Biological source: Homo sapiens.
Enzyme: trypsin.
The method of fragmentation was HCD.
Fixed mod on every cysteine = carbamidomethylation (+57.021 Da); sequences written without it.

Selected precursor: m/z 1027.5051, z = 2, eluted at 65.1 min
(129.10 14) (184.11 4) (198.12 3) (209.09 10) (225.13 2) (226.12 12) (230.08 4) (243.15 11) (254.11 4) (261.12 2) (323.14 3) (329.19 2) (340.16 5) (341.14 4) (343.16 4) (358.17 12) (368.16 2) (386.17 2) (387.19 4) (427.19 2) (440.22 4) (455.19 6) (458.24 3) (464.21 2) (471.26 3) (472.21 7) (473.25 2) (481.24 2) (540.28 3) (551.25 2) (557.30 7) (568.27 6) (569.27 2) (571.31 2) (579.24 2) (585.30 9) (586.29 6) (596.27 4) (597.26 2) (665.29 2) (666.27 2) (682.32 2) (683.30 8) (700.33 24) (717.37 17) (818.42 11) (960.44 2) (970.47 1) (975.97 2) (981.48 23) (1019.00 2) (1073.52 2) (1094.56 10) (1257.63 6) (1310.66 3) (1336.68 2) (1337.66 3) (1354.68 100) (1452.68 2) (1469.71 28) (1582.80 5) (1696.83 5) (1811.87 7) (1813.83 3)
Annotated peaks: y12 (1354.68) | y13 (1469.71) | b6 (700.33) | y9 (981.48) | y7 (717.37) | b2-NH3 (226.12) | b3 (358.17) | b2 (243.15) | y8 (818.42) | y10 (1094.56) | b5 (585.30) | b6-NH3 (683.30) | b4 (472.21) | y16 (1811.87) | a5 (557.30) | b4-NH3 (455.19) | b5-NH3 (568.27) | y11 (1257.63) | b3-H2O (340.16) | y15 (1696.83) | y14 (1582.80) | int DN (230.08) | int YIY (440.22) | b3-NH3 (341.14) | int DNI (343.16) | int KDNI (471.26) | b2-H2O (225.13) | b9 (1073.52) | b6-H2O (682.32) | y12-H2O (1336.68) | int PY (261.12) | b8 (960.44) | y3 (329.19) | y13-NH3 (1452.68) | y5 (473.25) | p-NH3²⁺ (1019.00) | y17²⁺ (970.47)
Best match: NKDNIDPYIYTPFGSGPR
How sure: almost certain
Runners-up: none
Modified residues: none
Elemental formula: C93H136N24O29
Calculated monoisotopic mass: 2052.9905 Da
Error: +2.5 ppm
Explained intensity: 79%
Measured neutral mass: 2052.996 Da
Stretches of unproven order: P12-F13, G14-S15, G16-R18